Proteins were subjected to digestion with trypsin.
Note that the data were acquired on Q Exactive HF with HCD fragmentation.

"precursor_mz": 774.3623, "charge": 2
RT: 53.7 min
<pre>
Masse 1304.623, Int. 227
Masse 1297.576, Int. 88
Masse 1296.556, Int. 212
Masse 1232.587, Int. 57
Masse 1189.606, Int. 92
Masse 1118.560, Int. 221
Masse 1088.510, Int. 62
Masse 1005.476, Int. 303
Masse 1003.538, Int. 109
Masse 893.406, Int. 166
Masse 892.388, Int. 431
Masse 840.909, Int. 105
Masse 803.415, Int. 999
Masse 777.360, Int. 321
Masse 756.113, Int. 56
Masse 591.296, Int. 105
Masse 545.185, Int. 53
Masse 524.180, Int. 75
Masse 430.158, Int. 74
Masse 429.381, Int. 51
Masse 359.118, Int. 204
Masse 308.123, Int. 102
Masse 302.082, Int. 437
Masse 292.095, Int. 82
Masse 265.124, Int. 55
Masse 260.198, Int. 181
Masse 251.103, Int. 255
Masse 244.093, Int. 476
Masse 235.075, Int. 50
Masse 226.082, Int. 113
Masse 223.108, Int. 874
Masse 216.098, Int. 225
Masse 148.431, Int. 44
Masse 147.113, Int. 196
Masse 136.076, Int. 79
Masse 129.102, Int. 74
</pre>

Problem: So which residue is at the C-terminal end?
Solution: Lysine (K)

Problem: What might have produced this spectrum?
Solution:
1) NEDADSLPETSEIK	probable, 90%

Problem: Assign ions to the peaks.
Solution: [(147.113, "y1"), (260.198, "y2"), (803.415, "y7"), (1003.538, "y9"), (1118.560, "y10"), (1189.606, "y11"), (1304.623, "y12"), (244.093, "b2"), (359.118, "b3"), (430.158, "b4"), (545.185, "b5"), (129.102, "y1-H2O"), (226.082, "b2-H2O"), (216.098, "a2")]
Further peaks fit a co-eluting peptide: SYGSM(ox)LDGESDELK (2+, m/z 773.83): b2 251.103, b3 308.123, y5 591.296, y7 777.360, y8 892.388, y9 1005.476, y12 1296.556